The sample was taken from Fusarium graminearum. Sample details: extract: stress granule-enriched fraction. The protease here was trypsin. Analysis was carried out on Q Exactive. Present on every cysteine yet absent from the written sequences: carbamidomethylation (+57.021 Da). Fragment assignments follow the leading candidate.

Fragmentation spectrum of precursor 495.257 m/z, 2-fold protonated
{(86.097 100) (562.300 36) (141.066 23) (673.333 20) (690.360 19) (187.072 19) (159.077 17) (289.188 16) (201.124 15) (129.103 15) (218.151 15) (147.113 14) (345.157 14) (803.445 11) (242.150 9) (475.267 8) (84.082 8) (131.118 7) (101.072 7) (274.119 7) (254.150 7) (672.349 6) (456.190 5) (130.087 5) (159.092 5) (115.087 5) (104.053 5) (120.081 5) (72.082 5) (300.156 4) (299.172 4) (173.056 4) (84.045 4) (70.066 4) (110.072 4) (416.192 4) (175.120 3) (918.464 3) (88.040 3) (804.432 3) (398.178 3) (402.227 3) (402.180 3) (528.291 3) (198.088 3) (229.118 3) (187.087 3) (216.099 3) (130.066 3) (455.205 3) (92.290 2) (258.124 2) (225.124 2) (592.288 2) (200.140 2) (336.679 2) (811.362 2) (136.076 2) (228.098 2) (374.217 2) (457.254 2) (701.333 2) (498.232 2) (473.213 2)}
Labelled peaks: 84.045 Imm-Q-NH3; 84.082 Imm-K-NH3; 86.097 Imm-L/I; 88.040 Imm-D; 101.072 Imm-Q; 129.103 y1-H2O; 130.087 y1-NH3; 147.113 y1; 159.077 a2; 159.092 Imm-W; 187.072 b2; 198.088 internal-QS-H2O; 200.140 y2-H2O; 201.124 y2-NH3; 216.099 internal-QS; 218.151 y2; 229.118 internal-DL; 242.150 internal-LQ; 258.124 internal-WA; 274.119 internal-SW; 289.188 y3; 300.156 b3; 336.679 y6-H2O^2+; 345.157 internal-SWA; 402.180 internal-QSW; 402.227 y7^2+; 416.192 internal-SWAA; 457.254 y4-H2O; 473.213 internal-QSWA; 475.267 y4; 562.300 y5; 672.349 y6-H2O; 673.333 y6-NH3; 690.360 y6; 701.333 b6; 803.445 y7; 918.464 y8
Leading candidate: ADLQSWAAK
P(correct): 99%
Molecular formula: C44H68N12O14
Intensity explained: 78%
Bonds covered: 8 of 8
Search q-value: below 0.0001
Protein: Sphingolipid C9-methyltransferase 2 (MT2, I1RNL0)
Location: 503-511
Measured neutral mass: 988.499 Da
Order not fixed by the main ion series: none